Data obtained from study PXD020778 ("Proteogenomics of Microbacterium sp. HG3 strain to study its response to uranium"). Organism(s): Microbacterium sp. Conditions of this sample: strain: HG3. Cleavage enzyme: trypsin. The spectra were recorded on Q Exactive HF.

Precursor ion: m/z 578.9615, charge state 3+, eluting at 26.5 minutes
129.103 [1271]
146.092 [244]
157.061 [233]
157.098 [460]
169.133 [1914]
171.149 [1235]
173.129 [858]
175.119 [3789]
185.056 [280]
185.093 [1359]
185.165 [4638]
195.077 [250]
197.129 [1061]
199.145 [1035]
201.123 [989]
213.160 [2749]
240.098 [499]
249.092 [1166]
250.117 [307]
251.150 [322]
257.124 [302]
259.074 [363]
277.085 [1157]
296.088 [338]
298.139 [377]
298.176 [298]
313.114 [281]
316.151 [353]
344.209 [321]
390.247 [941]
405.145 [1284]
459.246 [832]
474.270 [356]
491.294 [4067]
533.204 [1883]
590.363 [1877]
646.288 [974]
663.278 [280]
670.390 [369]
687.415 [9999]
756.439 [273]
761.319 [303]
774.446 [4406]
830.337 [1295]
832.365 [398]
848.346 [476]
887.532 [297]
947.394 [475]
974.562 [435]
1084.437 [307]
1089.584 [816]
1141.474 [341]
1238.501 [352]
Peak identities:
- y(1)+ +R, 175.119
- y(3)+ +SK, 390.247
- y(4)+ +T, 491.294
- y(5)+ +V, 590.363
- y(6)+ +P, 687.415
- y(6)++, 344.209
- y(7)+ +S, 774.446
- y(8)+ +L, 887.532
- y(9)+ +S, 974.562
- y(10)+ +D, 1089.584
- b(2)+ +M[+15.9949]E, 277.085
- b(3)+ +Q, 405.145
- b(4)+ +Q, 533.204
- b(5)+ +I, 646.288
- b(6)+ +D, 761.319
- b(7)+ +S, 848.346
- y(4)-NH3+, 474.270
- y(6)-NH3+, 670.390
- y(7)-H2O+, 756.439
- b(2)-H2O+, 259.074
- b(7)-H2O+, 830.337
- a(2)+, 249.092
- SP-CO internal, 157.098
- PV-CO internal, 169.133
- SL-CO internal, 173.129
- SP internal, 185.093
- PV internal, 197.129
- SL internal, 201.123
- QQ internal, 257.124
- IDS-H2O internal, 298.139
- LSP internal, 298.176
- IDS internal, 316.151
Suggested sequence: M[+15.9949]EQQIDSLSPVTSKR, high
Mods: oxidation on M1
Monoisotopic mass: 1733.8618 Da
Intensity explained: 73%
Bonds covered: 12 of 14
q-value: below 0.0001
From protein: Polyribonucleotide nucleotidyltransferase (pnp, A0A4Y4B6L8)
Protein positions: 402-416
Order not fixed by the main ion series: M1-E2, S13-K14